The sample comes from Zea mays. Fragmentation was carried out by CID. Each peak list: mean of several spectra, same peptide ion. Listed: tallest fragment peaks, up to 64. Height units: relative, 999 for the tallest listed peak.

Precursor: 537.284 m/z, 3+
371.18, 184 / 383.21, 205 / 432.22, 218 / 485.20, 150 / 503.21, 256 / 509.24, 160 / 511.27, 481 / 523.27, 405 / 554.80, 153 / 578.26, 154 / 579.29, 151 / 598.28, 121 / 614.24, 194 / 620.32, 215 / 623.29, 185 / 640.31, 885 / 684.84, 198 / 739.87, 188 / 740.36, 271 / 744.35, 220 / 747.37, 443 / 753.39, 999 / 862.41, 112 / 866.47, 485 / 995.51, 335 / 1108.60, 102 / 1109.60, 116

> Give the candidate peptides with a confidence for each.
IQEMLEILEQAHR
Match probability: 99%

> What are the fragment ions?
b3 371.18
y3 383.21
b4-NH3 485.20
EMLE internal 503.21
y4 511.27
y9 2+ 554.80
b5-NH3 598.28
y10 2+ 620.32
y5 640.31
y11 2+ 684.84
y12-H2O 2+ 739.87
y12-NH3 2+ 740.36
b6 744.35
y6 753.39
y7 866.47
y8 995.51
y9 1108.60
y9 isotope 1109.60

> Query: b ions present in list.
b3 and b6.

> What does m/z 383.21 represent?
Assignment for m/z 383.21: y3, i.e. the last 3 residues (AHR), charge 1+.

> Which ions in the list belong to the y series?
y3, y4, y5, y6, y7, y8, y9, y10 and y11.